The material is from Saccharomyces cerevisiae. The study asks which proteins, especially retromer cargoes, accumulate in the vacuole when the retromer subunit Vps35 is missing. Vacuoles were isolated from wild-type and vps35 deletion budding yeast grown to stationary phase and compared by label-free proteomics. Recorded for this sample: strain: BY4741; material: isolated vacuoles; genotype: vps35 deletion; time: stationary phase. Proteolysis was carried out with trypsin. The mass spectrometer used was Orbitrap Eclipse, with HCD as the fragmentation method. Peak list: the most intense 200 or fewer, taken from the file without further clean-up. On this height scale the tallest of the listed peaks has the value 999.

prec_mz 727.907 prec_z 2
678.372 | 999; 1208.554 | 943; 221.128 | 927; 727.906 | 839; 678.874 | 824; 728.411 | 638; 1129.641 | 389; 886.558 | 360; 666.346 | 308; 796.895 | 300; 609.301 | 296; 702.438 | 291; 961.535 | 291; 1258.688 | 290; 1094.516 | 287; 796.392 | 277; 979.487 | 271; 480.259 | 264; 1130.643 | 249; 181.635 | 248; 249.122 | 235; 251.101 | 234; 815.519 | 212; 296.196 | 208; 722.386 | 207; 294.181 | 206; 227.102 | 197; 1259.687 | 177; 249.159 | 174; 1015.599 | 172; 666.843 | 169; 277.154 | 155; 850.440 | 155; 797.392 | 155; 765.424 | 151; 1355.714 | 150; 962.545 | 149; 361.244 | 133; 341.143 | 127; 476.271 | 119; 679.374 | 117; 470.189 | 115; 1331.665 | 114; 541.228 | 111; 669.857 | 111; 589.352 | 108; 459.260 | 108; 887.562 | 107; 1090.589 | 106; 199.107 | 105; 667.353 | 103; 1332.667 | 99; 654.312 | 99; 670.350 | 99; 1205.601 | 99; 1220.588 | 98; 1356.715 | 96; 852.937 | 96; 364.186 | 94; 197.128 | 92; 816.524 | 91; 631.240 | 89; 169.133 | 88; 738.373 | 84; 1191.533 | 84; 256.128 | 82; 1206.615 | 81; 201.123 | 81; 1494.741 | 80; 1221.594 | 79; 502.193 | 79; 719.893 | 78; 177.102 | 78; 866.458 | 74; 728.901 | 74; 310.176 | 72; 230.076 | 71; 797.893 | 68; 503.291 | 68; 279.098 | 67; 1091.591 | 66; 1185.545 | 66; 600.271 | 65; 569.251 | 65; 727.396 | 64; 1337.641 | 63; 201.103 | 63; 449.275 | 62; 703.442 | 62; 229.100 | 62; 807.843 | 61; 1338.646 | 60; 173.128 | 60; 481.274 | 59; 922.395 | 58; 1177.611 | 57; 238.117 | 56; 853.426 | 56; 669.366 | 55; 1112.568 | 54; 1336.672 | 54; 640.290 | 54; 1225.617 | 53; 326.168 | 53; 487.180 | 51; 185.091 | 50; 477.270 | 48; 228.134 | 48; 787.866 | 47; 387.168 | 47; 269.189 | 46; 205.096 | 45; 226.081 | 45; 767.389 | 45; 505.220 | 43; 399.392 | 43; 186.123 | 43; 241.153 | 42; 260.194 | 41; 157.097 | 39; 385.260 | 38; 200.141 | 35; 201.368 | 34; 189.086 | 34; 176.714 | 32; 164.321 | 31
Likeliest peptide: VPENEAILLDTLK (high, 99%)
Modified residues: none
Calculated mass: 1453.8028 Da
Cleavages seen: 11 of 12
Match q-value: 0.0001
Observed mass: 1453.799 Da
Order not shown by the fragments: L12-K13
Peak identities: 169.133 a2+, 197.128 b2+, 260.194 y2+, 326.168 b3+, 341.143 internal PEN, 361.244 y3+, 470.189 internal PENE, 476.271 y4+, 477.270 y4+ M+1, 569.251 b5+, 589.352 y5+, 640.290 b6+, 669.366 y12-H2O++, 669.857 y12-NH3++, 678.372 y12++, 678.874 y12++ M+1, 679.374 y12++ M+2, 702.438 y6+, 703.442 y6+ M+1, 727.906 precursor++, 728.411 precursor++ M+1, 815.519 y7+, 816.524 y7+ M+1, 866.458 b8+, 886.558 y8+, 887.562 y8+ M+1, 961.535 b9-H2O+, 962.545 b9-H2O+ M+1, 1015.599 y9+, 1129.641 y10+, 1130.643 y10+ M+1, 1177.611 b11-H2O+, 1258.688 y11+, 1259.687 y11+ M+1